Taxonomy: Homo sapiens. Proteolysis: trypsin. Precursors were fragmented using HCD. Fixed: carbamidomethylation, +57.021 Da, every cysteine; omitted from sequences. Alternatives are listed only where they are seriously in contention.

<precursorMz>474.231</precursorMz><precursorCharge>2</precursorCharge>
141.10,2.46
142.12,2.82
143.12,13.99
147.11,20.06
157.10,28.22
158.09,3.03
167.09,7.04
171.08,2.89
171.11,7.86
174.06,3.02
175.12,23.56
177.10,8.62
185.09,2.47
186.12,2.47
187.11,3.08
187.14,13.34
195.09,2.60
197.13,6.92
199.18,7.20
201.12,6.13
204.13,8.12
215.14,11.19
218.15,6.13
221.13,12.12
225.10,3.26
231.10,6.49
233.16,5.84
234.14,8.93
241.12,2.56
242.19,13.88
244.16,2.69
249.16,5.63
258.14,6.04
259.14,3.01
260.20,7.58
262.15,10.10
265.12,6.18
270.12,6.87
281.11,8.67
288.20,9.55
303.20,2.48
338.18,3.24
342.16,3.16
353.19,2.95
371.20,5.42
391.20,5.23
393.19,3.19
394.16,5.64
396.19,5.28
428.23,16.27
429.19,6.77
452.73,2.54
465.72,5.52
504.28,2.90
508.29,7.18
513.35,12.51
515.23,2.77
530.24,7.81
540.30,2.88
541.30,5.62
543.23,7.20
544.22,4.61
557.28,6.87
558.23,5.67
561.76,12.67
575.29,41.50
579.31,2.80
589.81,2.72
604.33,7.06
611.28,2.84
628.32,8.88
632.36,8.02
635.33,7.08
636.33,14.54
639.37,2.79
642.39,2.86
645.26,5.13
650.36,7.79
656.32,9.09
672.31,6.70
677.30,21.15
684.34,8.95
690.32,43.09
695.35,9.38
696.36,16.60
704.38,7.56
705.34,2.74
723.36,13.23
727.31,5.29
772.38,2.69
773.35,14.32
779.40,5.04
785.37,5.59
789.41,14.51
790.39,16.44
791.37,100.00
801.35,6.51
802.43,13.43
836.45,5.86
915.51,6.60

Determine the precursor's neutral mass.
The m/z less the proton mass (1.00728), all multiplied by 2, is 946.447 Da.

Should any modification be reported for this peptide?
Yes, record carbamylation on the N-terminus.

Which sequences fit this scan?
(carb)-ITDFGHSK
Reliability: very high
Alternative assignments: none found

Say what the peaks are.
147.11 is y1, 157.10 is b1, 234.14 is y2, 258.14 is b2, 342.16 is internal FGH, 353.19 is y3-H2O, 371.20 is y3, 396.19 is y7++, 428.23 is y4, 429.19 is internal FGHS, 465.72 is precursor-NH3++, 557.28 is y5-H2O, 575.29 is y5, 672.31 is y6-H2O, 690.32 is y6, 773.35 is y7-H2O, 791.37 is y7, 801.35 is b7

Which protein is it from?
Serine/threonine-protein kinase Chk2 (CHEK2, O96017), residues 366 to 373.